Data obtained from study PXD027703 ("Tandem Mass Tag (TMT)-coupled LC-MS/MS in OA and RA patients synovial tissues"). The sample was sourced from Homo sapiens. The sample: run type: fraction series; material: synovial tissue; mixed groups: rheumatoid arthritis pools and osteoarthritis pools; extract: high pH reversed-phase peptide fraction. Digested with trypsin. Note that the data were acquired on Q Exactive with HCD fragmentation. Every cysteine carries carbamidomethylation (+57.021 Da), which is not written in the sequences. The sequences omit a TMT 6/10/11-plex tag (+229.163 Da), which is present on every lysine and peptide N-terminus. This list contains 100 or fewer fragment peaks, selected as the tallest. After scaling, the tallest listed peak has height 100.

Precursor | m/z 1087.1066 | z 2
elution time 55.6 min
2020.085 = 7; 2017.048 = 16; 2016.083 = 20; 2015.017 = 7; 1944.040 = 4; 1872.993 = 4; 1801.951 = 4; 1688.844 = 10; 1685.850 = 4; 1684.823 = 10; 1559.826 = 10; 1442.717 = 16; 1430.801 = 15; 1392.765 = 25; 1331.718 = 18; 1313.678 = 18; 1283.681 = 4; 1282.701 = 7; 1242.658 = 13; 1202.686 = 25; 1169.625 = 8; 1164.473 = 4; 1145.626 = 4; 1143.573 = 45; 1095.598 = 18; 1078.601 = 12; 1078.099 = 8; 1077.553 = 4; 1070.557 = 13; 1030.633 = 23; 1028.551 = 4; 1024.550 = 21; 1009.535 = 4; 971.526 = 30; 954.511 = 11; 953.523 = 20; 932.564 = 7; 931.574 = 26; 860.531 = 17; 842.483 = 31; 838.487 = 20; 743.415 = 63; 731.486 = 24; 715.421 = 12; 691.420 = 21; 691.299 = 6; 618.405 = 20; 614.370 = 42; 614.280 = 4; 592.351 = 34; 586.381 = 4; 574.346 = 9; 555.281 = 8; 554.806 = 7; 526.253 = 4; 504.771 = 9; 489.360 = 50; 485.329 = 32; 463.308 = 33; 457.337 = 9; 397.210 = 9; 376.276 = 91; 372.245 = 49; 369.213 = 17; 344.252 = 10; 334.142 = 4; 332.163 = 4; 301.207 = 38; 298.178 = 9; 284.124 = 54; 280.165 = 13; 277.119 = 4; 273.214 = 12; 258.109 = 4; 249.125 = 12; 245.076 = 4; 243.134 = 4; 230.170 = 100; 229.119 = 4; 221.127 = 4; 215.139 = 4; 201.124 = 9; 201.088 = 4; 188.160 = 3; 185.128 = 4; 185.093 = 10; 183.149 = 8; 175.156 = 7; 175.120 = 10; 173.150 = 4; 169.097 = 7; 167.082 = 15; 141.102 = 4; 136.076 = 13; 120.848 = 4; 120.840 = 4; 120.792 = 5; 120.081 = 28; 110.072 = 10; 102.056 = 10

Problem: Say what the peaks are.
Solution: 102.056 (immonium E), 185.128 (int AL), 201.088 (int AE), 201.124 (int EV-CO), 215.139 (int LE-CO), 229.119 (int EV), 230.170 (whole tag), 243.134 (int LE), 273.214 (a1), 301.207 (b1), 344.252 (a2), 372.245 (b2), 376.276 (y1), 457.337 (a3), 485.329 (b3), 489.360 (y2), 586.381 (a4), 614.370 (b4), 618.405 (y3), 715.421 (a5), 731.486 (y4), 743.415 (b5), 842.483 (b6), 860.531 (y5), 931.574 (y6), 953.523 (b7-H2O), 971.526 (b7), 1028.551 (b8), 1030.633 (y7), 1078.099 (precursor-H2O²⁺), 1078.601 (precursor-NH3²⁺), 1143.573 (b9), 1202.686 (y9), 1242.658 (b10), 1313.678 (b11), 1331.718 (y10), 1430.801 (y11), 1442.717 (b12), 1559.826 (y12), 1801.951 (y14), 1872.993 (y15)

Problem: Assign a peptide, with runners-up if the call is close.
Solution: AALEEVEGDVAELELK (99%)

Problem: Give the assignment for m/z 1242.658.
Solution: Identity of m/z 1242.658: b10 - the first 10 residues (AALEEVEGDV), charge 1+.

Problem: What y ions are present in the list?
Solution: y1, y2, y3, y4, y5, y6, y7, y9, y10, y11, y12, y14 and y15.

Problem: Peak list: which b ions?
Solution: b1, b2, b3, b4, b5, b6, b7, b8, b9, b10, b11 and b12.

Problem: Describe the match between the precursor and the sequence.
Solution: The calculated m/z is 1087.1038, so the error is +2.5 ppm.